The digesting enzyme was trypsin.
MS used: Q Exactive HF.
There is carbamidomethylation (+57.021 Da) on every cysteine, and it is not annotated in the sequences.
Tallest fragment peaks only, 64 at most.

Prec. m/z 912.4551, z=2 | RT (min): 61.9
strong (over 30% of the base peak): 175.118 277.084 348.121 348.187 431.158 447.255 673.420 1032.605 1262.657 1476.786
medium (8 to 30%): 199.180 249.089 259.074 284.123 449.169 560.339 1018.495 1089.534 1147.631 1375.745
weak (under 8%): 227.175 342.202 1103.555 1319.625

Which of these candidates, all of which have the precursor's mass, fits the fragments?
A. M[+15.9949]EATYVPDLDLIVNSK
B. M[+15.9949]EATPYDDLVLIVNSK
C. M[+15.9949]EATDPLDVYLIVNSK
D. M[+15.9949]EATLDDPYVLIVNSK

Select D (M[+15.9949]EATLDDPYVLIVNSK).

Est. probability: 99%
Fragment assignments:
ion	m/z
b2	277.084
b3	348.121
y9	1032.605
y4	447.255
y11	1262.657
y6	673.420
y3	348.187
b4-H2O	431.158
y13	1476.786
b4	449.169
y12	1375.745
y5	560.339
b3-CH4SO	284.123
y10	1147.631
a2	249.089
internal LI-CO	199.180
b2-H2O	259.074
internal LI	227.175